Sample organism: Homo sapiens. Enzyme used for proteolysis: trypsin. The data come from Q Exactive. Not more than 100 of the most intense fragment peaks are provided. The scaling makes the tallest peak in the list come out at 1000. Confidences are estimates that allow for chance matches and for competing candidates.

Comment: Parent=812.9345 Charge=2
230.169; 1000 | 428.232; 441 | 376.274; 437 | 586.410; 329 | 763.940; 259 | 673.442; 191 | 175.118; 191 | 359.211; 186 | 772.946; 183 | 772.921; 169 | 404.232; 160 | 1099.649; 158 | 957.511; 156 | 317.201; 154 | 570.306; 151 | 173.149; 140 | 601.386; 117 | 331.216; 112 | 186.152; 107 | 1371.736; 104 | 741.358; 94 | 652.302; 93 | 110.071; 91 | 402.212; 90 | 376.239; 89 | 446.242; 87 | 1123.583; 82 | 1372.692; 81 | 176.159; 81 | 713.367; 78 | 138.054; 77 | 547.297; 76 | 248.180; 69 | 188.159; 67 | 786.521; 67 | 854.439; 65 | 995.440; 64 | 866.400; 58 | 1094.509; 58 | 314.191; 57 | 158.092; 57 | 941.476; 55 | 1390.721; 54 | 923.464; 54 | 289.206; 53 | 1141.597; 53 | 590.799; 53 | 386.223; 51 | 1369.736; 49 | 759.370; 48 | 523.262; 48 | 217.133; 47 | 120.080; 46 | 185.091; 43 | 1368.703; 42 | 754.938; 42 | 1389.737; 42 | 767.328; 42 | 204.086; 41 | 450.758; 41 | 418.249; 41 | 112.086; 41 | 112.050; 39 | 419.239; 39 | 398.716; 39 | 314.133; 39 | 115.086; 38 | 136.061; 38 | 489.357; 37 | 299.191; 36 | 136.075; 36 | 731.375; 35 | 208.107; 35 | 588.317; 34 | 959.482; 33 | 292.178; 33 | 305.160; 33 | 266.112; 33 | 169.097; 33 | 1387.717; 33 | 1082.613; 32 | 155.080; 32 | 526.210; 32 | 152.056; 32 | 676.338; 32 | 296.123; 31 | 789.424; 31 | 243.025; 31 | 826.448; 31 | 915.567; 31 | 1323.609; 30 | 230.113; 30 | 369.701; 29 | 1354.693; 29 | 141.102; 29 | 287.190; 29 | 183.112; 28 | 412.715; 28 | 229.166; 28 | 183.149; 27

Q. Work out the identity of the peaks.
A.
| m/z | ion |
|---|---|
| 376.274 | y1 |
| 489.357 | y2 |
| 586.410 | y3 |
| 673.442 | y4 |
| 786.521 | y5 |
| 915.567 | y6 |
| 1099.649 | y8 |
| 359.211 | b1 |
| 526.210 | b2 |
| 428.232 | b2-98 |
| 741.358 | b5-98 |
| 854.439 | b6-98 |
| 941.476 | b7-98 |
| 331.216 | a1 |
| 763.940 | p-98^2 |
| 296.123 | internal-PSE-18 |
| 314.133 | internal-PSE |
| 230.169 | intact tag |

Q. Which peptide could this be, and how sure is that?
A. {"[TMT6plex]-ES[Phospho]PSEISPIK[TMT6plex]": "confident, 98%"}

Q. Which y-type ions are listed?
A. y1, y2, y3, y4, y5, y6 and y8.